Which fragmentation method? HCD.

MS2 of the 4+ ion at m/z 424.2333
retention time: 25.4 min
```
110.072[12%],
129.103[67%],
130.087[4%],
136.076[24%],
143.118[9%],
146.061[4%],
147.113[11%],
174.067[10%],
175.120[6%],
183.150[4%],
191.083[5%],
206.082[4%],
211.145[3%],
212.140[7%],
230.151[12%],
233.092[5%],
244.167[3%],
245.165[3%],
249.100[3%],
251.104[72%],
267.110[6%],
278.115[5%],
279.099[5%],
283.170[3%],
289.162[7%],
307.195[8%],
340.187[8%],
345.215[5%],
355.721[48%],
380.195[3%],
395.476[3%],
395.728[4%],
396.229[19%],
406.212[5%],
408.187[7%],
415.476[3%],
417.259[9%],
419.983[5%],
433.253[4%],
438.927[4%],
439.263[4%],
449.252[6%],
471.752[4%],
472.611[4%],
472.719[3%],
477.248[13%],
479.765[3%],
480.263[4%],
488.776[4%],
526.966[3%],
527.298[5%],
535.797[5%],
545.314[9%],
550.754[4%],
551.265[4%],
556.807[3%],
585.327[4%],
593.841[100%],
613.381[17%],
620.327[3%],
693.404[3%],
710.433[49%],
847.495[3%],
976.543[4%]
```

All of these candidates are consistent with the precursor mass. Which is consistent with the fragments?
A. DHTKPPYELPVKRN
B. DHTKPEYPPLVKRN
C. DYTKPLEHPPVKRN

Answer: C

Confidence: 0.99
Ion assignments: y2 289.162, y3 417.259, y5 613.381, y5++ 307.195, y6 710.433, y6++ 355.721, y7 847.495, y7+++ 283.170, y8 976.543, y8++ 488.776, y9++ 545.314, y10++ 593.841, y10+++ 396.229, y11+++ 438.927, y12+++ 472.611, y13+++ 526.966, y13++++ 395.476, b2 279.099, y6-NH3 693.404, y8-H2O++ 479.765, y8-NH3++ 480.263, y10-NH3++ 585.327, a2 251.104, internal-PL-CO 183.150, internal-PL 211.145, internal-TK-H2O 212.140, internal-TK 230.151, internal-EH-H2O 249.100, internal-EH 267.110, internal-PLE 340.187, internal-LEH 380.195, internal-PLEH 477.248, immonium H 110.072, immonium Y 136.076, y13++++ M+1 395.728, y11+++ M+1 439.263, y13+++ M+1 527.298